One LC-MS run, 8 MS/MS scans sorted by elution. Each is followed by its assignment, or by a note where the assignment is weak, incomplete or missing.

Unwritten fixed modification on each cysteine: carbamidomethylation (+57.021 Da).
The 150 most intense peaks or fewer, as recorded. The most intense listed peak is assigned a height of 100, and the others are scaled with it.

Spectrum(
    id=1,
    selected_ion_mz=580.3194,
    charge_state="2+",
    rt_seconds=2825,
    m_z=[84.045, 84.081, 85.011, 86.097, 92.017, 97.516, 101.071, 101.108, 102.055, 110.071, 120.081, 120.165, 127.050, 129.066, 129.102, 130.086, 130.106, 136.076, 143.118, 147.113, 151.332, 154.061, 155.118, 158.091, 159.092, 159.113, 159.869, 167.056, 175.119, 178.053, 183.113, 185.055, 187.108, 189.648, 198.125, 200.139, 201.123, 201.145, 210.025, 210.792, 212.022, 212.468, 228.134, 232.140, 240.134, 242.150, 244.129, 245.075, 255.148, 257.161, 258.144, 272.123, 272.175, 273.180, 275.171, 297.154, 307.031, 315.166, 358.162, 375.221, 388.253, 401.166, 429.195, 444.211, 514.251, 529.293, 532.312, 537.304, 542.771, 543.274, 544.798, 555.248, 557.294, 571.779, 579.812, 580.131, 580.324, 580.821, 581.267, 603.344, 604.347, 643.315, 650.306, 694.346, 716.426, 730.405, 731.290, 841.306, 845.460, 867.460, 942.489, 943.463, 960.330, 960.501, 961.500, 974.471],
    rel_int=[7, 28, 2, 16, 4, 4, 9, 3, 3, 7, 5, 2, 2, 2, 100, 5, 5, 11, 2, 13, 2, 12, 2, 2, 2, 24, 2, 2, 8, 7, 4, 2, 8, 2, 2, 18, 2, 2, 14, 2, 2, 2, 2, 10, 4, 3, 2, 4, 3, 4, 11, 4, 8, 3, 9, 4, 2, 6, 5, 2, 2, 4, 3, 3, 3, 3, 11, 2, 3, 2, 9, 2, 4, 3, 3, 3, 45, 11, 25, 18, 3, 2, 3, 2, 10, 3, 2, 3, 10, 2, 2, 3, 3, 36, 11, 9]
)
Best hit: AKDELAGSIQK [very strong]
Modified residues: none; Calculated monoisotopic mass: 1158.6245 Da; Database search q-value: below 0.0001; Order not shown by the fragments: G7-S8
Peak assignments: y1 (147.113), y2 (275.171), y3 (388.253), y5 (532.312), y6 (603.344), y7 (716.426), y8 (845.460), y9 (960.501), y10++ (544.798), b2 (200.139), b3 (315.166), b4 (444.211), b5 (557.294), y1-H2O (129.102), y1-NH3 (130.086), y2-H2O (257.161), y2-NH3 (258.144), y9-H2O (942.489), y9-NH3 (943.463), b2-NH3 (183.113), b3-H2O (297.154), b9-H2O (867.460), precursor++ (580.324), LAG internal (242.150), DEL internal (358.162), DELA internal (429.195), immonium E-H2O (84.045), immonium K-NH3 (84.081), immonium L/I (86.097), immonium Q (101.071), immonium K (101.108), immonium E (102.055), y1-H2O M+1 (130.106), b2 M+1 (201.145), precursor++ M+1 (580.821), y6 M+1 (604.347), y9 M+1 (961.500)

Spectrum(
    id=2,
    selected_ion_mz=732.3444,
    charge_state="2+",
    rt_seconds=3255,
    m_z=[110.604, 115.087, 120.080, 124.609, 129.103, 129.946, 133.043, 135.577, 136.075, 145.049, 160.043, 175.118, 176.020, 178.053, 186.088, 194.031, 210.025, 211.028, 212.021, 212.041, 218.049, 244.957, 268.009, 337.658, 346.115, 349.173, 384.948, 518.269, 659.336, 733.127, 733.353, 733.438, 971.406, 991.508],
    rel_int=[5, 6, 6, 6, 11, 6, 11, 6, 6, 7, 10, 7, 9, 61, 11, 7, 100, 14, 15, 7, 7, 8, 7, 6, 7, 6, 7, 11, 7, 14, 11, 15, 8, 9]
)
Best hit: none found

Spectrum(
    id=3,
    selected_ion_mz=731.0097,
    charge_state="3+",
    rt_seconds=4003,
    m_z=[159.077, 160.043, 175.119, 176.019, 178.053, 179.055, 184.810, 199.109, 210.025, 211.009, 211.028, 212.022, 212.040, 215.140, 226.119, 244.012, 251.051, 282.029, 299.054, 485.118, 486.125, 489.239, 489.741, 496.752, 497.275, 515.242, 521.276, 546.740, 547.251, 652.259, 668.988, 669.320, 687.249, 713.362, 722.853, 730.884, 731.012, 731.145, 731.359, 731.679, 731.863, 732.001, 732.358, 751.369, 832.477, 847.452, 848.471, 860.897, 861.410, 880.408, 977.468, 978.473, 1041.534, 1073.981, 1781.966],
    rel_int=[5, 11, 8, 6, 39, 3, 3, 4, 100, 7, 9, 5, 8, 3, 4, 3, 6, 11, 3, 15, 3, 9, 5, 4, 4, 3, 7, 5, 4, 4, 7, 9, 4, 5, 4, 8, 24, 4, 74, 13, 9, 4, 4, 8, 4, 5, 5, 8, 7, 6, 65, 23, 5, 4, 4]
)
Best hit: unknown

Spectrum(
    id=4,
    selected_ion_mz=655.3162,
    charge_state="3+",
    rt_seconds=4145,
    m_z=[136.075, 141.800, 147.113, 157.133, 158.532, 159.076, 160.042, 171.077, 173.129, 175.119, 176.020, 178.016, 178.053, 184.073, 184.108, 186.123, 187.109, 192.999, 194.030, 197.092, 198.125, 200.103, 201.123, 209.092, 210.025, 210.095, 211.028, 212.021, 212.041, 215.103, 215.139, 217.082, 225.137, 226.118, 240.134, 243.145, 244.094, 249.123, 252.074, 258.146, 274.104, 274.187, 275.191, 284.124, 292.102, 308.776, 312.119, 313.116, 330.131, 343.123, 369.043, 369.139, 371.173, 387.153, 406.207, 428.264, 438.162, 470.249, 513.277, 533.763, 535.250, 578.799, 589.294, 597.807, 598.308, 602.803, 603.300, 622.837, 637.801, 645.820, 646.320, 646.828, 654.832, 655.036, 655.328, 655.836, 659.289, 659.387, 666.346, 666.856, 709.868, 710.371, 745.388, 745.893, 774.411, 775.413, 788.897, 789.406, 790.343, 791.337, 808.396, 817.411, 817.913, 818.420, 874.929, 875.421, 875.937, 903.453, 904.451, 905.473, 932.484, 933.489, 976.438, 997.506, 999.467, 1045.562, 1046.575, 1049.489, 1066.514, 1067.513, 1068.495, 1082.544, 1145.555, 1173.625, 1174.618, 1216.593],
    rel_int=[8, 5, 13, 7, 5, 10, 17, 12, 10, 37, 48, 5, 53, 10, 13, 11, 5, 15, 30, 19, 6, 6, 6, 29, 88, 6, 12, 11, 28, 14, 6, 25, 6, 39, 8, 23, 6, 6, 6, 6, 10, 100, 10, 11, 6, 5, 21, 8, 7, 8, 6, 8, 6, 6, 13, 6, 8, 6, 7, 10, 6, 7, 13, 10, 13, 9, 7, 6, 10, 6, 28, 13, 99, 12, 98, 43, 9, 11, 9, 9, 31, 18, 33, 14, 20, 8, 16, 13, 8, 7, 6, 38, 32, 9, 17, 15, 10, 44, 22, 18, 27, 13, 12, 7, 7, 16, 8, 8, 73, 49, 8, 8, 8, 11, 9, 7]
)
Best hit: not identified

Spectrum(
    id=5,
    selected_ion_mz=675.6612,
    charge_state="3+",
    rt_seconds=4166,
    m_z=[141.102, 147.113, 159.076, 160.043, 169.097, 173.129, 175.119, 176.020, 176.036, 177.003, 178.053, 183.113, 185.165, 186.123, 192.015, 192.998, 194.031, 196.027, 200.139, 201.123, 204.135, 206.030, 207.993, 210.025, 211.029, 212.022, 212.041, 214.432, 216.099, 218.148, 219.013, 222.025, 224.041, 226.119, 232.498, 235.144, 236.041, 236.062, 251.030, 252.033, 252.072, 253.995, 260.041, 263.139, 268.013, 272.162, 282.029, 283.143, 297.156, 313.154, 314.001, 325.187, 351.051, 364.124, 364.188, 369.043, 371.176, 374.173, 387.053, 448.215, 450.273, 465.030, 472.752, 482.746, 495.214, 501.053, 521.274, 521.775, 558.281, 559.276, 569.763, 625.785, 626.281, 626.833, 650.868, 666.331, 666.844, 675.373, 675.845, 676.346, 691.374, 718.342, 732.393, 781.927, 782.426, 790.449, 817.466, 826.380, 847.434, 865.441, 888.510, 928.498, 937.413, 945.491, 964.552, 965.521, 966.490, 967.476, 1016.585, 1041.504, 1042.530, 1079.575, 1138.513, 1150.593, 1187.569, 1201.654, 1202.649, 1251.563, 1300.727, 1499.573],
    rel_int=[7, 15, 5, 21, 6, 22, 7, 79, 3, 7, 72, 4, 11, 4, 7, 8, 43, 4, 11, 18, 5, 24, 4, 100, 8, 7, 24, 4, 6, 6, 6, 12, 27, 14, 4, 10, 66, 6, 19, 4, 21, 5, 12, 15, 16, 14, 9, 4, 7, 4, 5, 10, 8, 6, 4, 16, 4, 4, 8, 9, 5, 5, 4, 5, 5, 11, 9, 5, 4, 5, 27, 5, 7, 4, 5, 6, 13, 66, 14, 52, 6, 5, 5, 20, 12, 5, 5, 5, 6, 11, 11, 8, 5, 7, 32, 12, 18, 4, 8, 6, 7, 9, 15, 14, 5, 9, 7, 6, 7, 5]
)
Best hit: no confident match

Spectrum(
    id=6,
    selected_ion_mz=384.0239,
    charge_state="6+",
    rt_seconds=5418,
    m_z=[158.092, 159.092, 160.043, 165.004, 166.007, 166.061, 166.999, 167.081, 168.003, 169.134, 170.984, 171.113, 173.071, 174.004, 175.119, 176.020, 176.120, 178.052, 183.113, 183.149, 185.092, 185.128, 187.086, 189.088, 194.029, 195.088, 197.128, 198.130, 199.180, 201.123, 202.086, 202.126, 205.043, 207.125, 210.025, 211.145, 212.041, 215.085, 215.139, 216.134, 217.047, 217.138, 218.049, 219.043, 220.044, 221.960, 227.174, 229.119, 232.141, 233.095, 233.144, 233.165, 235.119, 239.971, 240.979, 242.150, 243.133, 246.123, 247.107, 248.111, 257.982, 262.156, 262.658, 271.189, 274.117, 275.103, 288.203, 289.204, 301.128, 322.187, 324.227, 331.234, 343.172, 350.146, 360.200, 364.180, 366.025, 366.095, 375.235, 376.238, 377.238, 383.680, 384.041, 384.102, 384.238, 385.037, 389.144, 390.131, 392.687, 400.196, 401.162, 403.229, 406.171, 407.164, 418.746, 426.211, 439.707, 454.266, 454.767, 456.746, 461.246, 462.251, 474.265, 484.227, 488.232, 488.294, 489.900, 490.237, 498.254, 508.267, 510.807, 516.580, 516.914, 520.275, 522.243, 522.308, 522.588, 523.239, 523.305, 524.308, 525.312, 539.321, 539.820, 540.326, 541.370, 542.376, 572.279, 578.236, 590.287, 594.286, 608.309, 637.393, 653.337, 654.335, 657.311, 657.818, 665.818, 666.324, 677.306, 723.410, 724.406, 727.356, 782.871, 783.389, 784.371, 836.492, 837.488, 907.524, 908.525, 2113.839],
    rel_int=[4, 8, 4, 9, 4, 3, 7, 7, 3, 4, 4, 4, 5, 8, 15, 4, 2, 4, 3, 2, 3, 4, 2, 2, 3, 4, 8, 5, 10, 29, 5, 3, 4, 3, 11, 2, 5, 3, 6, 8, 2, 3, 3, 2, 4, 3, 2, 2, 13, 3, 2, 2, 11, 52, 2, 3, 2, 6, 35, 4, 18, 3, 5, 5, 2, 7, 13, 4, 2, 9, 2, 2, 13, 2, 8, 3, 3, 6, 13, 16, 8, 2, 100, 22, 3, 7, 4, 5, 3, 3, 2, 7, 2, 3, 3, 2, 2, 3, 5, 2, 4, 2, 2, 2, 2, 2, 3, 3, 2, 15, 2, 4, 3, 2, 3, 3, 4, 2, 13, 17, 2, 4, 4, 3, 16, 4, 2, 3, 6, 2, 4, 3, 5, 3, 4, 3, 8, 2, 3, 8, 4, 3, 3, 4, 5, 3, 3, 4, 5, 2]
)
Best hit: QYDISKPHDTTTKGHETQGR [very strong]
Modified residues: none; Calculated monoisotopic mass: 2298.0989 Da; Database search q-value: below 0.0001; Order not shown by the fragments: Q1-D3, I4-K6, T10-K13
Peak assignments: y1 (175.119), y2 (232.141), y3 (360.200), y4 (461.246), y5 (590.287), y6 (727.356), y6++ (364.180), y7 (784.371), y7++ (392.687), y11++ (608.309), y12++ (665.818), y13+++ (489.900), y14++ (782.871), b3 (407.164), y1-NH3 (158.092), y3-NH3 (343.172), y5-H2O (572.279), y9-H2O++ (498.254), y12-NH3++ (657.311), b2-H2O (274.117), b2-NH3 (275.103), b3-H2O (389.144), b3-NH3 (390.131), y2 M+1 (233.144), y4 M+1 (462.251), y13+++ M+1 (490.237), y12-NH3++ M+1 (657.818), y12++ M+1 (666.324)

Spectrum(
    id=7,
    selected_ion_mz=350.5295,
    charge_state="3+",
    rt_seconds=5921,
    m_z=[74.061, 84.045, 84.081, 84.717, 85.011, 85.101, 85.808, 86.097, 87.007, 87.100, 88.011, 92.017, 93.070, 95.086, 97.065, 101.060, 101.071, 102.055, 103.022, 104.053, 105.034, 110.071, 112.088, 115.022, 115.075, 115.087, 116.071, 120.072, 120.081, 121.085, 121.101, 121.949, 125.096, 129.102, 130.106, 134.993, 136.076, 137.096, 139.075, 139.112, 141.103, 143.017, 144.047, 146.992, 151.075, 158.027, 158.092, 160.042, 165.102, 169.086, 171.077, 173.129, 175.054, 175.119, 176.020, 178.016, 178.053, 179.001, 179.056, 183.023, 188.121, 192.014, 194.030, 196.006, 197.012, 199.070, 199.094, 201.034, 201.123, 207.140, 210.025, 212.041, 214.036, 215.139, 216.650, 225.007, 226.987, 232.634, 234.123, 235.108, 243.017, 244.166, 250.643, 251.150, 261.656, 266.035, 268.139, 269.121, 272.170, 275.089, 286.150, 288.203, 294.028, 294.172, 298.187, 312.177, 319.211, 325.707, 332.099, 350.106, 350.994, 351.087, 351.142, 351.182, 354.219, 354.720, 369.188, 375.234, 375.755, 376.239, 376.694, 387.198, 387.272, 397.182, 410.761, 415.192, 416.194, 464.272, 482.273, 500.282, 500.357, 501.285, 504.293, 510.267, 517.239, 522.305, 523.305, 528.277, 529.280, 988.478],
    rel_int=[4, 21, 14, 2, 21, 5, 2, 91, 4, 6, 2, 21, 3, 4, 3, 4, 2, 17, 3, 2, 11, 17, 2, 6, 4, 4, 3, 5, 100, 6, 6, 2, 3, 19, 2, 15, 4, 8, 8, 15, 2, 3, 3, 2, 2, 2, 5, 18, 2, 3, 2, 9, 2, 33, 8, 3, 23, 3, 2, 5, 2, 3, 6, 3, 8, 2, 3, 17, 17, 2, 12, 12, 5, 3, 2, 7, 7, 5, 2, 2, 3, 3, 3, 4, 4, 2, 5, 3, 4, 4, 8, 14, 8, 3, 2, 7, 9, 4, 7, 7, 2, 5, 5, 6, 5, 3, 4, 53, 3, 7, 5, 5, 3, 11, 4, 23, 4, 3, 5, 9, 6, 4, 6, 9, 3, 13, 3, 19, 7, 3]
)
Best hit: ERELFSLR [strong]
Modified residues: none; Calculated monoisotopic mass: 1048.5665 Da; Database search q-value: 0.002; Order not shown by the fragments: E1-R2
Peak assignments: y1 (175.119), y2 (288.203), y3 (375.234), y3++ (188.121), y4 (522.305), y4++ (261.656), b2 (286.150), b3 (415.192), b4 (528.277), y1-NH3 (158.092), y4-H2O (504.293), b2-H2O (268.139), b2-NH3 (269.121), b3-H2O (397.182), b3-H2O++ (199.094), b4-H2O (510.267), a1 (102.055), a3 (387.198), a4 (500.282), SL-CO internal (173.129), SL internal (201.123), FS internal (235.108), immonium E-H2O (84.045), immonium L/I (86.097), immonium R-NH3 (112.088), immonium F (120.081), immonium L/I M+1 (87.100), immonium F M+1 (121.085), y3 M+1 (376.239), b3 M+1 (416.194), a4 M+1 (501.285), y4 M+1 (523.305), b4 M+1 (529.280)

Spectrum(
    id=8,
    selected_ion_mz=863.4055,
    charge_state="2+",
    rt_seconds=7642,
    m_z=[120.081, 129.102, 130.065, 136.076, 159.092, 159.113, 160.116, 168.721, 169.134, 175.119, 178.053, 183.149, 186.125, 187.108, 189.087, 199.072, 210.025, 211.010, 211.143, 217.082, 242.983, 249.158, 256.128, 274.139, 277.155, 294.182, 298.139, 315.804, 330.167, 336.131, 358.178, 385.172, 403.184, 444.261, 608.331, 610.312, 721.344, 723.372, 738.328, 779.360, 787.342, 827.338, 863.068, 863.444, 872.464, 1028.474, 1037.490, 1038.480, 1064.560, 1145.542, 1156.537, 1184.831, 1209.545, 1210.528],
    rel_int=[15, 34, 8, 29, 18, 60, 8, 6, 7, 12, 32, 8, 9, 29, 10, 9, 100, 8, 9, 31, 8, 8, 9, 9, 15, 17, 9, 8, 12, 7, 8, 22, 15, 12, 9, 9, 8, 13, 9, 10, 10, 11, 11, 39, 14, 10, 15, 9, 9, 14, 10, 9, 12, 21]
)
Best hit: unassigned

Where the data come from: Taxon: Arabidopsis thaliana. GFP-trap magnetic IP from ground seedlings, on-bead trypsin digestion, nanoLC-MS/MS on Q Exactive Plus with EASY-nanoLC 1000; Mascot and Proline spectral counts. Sample conditions: material: seedlings, GFP immunoprecipitate. Proteolysis: trypsin. Measurements were performed with Q Exactive Plus as the instrument.